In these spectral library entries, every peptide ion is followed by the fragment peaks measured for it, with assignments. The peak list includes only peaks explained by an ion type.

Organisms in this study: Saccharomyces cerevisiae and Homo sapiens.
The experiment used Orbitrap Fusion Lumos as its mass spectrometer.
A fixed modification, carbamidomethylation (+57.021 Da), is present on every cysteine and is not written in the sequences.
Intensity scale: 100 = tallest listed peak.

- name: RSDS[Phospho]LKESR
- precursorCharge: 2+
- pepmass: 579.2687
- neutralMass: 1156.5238
|m/z|INTENSITY|label|
|:---|:---|:---|
|112.087|1|imm(R-NH3)|
|175.119|2|y1|
|262.152|7|y2|
|359.168|4|b3|
|428.190|2|b4-H3PO4|
|530.282|100|precursor-H3PO4++|
|570.267|3|precursor-H2O++|
|632.375|2|y5|
|701.396|2|y6-H3PO4|
|798.412|3|b7-H3PO4|
|878.380|1|b7-H2O|
|903.455|1|y8-H3PO4|
Match confidence: near certain

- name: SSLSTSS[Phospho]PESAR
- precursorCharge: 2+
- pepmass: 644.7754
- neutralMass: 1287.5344
|m/z|INTENSITY|label|
|:---|:---|:---|
|147.077|15|a2|
|157.061|6|b2-H2O|
|173.129|13|SL-CO internal|
|175.072|28|b2|
|175.119|15|y1|
|189.087|7|ST internal|
|201.124|15|SL internal|
|227.103|7|PE internal|
|246.156|7|y2|
|270.146|71|b3-H2O|
|288.156|17|b3|
|314.657|8|y6-H3PO4++|
|333.189|16|y3|
|357.178|11|b4-H2O|
|358.176|6|y7-H3PO4++|
|375.189|13|b4|
|457.686|8|y8++|
|458.225|6|b5-H2O|
|559.286|100|y5|
|628.307|24|y6-H3PO4|
|715.339|62|y7-H3PO4|
|726.283|19|y6|
|813.315|33|y7|
|816.386|47|y8-H3PO4|
|903.419|82|y9-H3PO4|
|914.364|52|y8|
|983.383|14|y9-H2O|
|1001.396|75|y9|
|1016.503|16|y10-H3PO4|
|1114.479|9|y10|
Match confidence: near certain

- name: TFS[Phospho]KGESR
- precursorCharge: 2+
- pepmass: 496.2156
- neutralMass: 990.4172
|m/z|INTENSITY|label|
|:---|:---|:---|
|112.087|3|imm(R-NH3)|
|120.081|5|imm(F)|
|175.119|8|y1|
|186.124|3|KG internal|
|221.129|21|a2|
|249.124|5|b2|
|262.152|16|y2|
|318.145|4|b3-H3PO4|
|323.170|51|y6-H3PO4++|
|391.194|4|y3|
|396.705|20|y7-H3PO4++|
|447.229|100|precursor-H3PO4++|
|448.216|30|y4|
|576.312|11|y5|
|632.305|5|b6-H3PO4|
|645.333|22|y6-H3PO4|
|743.308|4|y6|
Match confidence: near certain